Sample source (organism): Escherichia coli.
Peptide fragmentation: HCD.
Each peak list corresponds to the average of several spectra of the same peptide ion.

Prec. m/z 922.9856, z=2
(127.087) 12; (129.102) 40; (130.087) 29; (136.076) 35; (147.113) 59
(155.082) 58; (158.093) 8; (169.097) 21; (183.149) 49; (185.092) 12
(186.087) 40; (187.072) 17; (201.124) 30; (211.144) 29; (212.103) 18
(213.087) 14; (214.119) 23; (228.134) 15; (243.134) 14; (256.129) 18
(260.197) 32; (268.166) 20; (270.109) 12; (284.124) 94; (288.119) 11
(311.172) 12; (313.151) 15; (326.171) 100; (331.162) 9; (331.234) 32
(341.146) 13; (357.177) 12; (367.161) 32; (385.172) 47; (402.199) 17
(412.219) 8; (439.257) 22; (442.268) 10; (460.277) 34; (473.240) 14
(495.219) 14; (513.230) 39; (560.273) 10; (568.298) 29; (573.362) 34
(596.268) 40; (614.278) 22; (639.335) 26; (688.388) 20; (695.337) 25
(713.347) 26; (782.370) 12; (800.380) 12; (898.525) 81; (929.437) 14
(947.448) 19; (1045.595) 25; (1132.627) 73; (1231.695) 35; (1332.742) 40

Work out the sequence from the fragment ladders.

The precursor sits at m/z 922.9856 with charge 2+, so the neutral mass is 1843.957 Da.

y ions in order from the C-terminus, measured from water plus a proton (19.018):
y1 147.113: +128.095 = K
y2 260.197: +113.084 = L/I
y3 331.234: +71.037 = A
y4 460.277: +129.043 = E
y5 573.362: +113.085 = L/I
y6 688.388: +115.026 = D
y8 898.525: +210.137 = a mass that would fit L/I + P
y9 1045.595: +147.070 = F
y10 1132.627: +87.032 = S
y11 1231.695: +99.068 = V
y12 1332.742: +101.047 = T
The gap from the last y ion to the whole peptide (MH+) is 512.22, which corresponds to a gap, left open

Reading from the N-terminal end, the b series starts at a proton (1.007):
b2 155.082: +154.075 = a mass that would fit G + P
b3 284.124: +129.042 = E
b4 385.172: +101.048 = T
b5 513.230: +128.058 = Q
b6 614.278: +101.048 = T
b7 713.347: +99.069 = V
b8 800.380: +87.033 = S
b9 947.448: +147.068 = F

Together the steps give [gap 154.075]ETQTVSF[gap 210.137]DLEALK, with each open stretch written as its mass. Each L may be isoleucine.

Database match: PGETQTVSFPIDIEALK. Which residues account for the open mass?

154.075: PG, 154.074 by calculation
210.137: PI, 210.137 by calculation
Total: 1843.957 Da calculated, 1843.957 Da from the precursor.

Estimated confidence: secure, 99%
Annotation:
m/z 127.087: a2
m/z 129.102: y1-H2O
m/z 130.087: y1-NH3
m/z 147.113: y1
m/z 155.082: b2
m/z 183.149: internal PI-CO
m/z 187.072: internal GE
m/z 201.124: internal TV
m/z 211.144: internal PI
m/z 243.134: internal IE
m/z 256.129: a3
m/z 260.197: y2
m/z 270.109: internal GET-H2O
m/z 284.124: b3
m/z 288.119: internal GET
m/z 313.151: internal TQT-H2O
m/z 326.171: internal PID
m/z 331.162: internal TQT
m/z 331.234: y3
m/z 357.177: a4
m/z 367.161: b4-H2O
m/z 385.172: b4
m/z 439.257: internal PIDI
m/z 442.268: y4-H2O
m/z 460.277: y4
m/z 473.240: internal FPID
m/z 495.219: b5-H2O
m/z 513.230: b5
m/z 568.298: internal PIDIE
m/z 573.362: y5
m/z 596.268: b6-H2O
m/z 614.278: b6
m/z 639.335: internal PIDIEA
m/z 688.388: y6
m/z 695.337: b7-H2O
m/z 713.347: b7
m/z 782.370: b8-H2O
m/z 800.380: b8
m/z 898.525: y8
m/z 929.437: b9-H2O
m/z 947.448: b9
m/z 1045.595: y9
m/z 1132.627: y10
m/z 1231.695: y11
m/z 1332.742: y12